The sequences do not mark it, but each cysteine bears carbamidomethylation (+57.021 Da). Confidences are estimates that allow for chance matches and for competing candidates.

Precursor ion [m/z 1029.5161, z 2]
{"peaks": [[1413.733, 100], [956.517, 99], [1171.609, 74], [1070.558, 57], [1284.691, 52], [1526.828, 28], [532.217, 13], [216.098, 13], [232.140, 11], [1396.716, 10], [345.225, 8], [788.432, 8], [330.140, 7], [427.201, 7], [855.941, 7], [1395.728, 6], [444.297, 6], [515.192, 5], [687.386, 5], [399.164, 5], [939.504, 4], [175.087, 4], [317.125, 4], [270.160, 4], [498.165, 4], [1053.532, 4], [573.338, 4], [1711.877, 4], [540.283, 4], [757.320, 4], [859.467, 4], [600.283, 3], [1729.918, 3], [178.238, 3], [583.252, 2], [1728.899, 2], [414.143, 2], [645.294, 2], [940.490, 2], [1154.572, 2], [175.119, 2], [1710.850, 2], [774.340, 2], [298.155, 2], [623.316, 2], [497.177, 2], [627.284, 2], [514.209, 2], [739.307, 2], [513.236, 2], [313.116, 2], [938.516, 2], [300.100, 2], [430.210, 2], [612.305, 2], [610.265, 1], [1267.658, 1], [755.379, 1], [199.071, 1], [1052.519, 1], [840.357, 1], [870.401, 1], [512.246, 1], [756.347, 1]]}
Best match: TNNW[+15.9949]IELTNPATNEVIGR - good, 90%
Modifications: oxidation on W4
Calculated monoisotopic mass: 2057.0178 Da
Mass error: -0.1 ppm
Cleavages seen: 16 of 17
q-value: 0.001
Order not fixed by the main ion series: T1-N2
Peaks accounted for: 1413.73 (y13), 956.52 (y9), 1171.61 (y11), 1070.56 (y10), 1284.69 (y12), 1526.83 (y14), 532.22 (b4), 216.10 (b2), 232.14 (y2), 1396.72 (y13-NH3), 345.23 (y3), 788.43 (y7), 330.14 (b3), 855.94 (y15-H2O²⁺), 1395.73 (y13-H2O), 444.30 (y4), 515.19 (b4-NH3), 687.39 (y6), 939.50 (y9-NH3), 317.13 (internal NW[+15.9949]), 1053.53 (y10-NH3), 573.34 (y5), 1711.88 (y15-NH3), 757.32 (b6-NH3), 859.47 (y8), 1728.90 (y15), 645.29 (b5), 1154.57 (y11-NH3), 175.12 (y1), 774.34 (b6), 627.28 (b5-H2O), 514.21 (b4-H2O), 313.12 (b3-NH3), 938.52 (y9-H2O), 430.21 (internal NW[+15.9949]I), 1267.66 (y12-NH3), 199.07 (b2-NH3), 870.40 (b7-NH3)

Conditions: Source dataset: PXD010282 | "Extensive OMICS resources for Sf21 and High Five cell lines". Species listed for the study: Spodoptera frugiperda and Trichoplusia ni. Sample details: strain: High Five; material: cells; extract: tryptic peptides, high pH reversed-phase prefractionated; method: MaxQuant Andromeda peak list, HCD FTMS. Protease for the digest: trypsin. Where isotope peaks gave a fragment's charge, it was converted to its singly charged m/z.